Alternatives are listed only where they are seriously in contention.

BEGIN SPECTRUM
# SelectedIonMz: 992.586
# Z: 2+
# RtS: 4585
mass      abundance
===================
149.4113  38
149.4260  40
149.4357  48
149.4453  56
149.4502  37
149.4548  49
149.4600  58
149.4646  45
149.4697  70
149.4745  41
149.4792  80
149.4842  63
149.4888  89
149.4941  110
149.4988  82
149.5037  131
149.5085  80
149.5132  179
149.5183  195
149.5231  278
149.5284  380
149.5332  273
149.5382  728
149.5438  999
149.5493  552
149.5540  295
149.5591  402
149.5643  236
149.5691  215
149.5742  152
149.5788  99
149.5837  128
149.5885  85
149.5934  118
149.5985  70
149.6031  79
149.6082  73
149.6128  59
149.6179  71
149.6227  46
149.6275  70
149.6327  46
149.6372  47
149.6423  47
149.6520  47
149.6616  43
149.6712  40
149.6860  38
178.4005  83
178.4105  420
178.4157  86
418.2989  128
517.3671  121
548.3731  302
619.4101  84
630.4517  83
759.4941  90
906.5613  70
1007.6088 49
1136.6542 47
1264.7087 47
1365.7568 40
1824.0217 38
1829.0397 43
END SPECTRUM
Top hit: (tmtpro)-LVIEFTEQTAPK(tmtpro)
Confidence: fairly confident
Modified residues: a TMTpro tag on the N-terminus and a TMTpro tag on K12; Formula: C79[13C]14H152N16[15N]4O26; Monoisotopic mass: 1983.1538 Da; Intensity explained: 12%; Cleavages seen: 10 of 11; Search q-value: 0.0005; From protein: Protein disulfide-isomerase (P4HB, P07237); Observed mass: 1983.157 Da; Peptide ends: one end was not made by the enzyme; Order not fixed by the main ion series: P11-K12
What each peak is:
  418.2989 b1+
  517.3671 b2+
  548.3731 y2+
  619.4101 y3+
  630.4517 b3+
  759.4941 b4+
  906.5613 b5+
  1007.6088 b6+
  1136.6542 b7+
  1264.7087 b8+
  1365.7568 b9+

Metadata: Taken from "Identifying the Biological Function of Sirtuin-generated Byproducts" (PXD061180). The sample material stems from Homo sapiens. Sample details: strain: HCT116; material: cell lysate; extract: soluble fraction after 48-58 °C heat gradient; multiplexed treatments: water control, O-acetyl-ADP-ribose, ADP-ribose, nicotinamide, NAD, AMP (1 mM each). The sample was digested using trypsin. The spectra come from Orbitrap Fusion Lumos, and fragmentation was by HCD.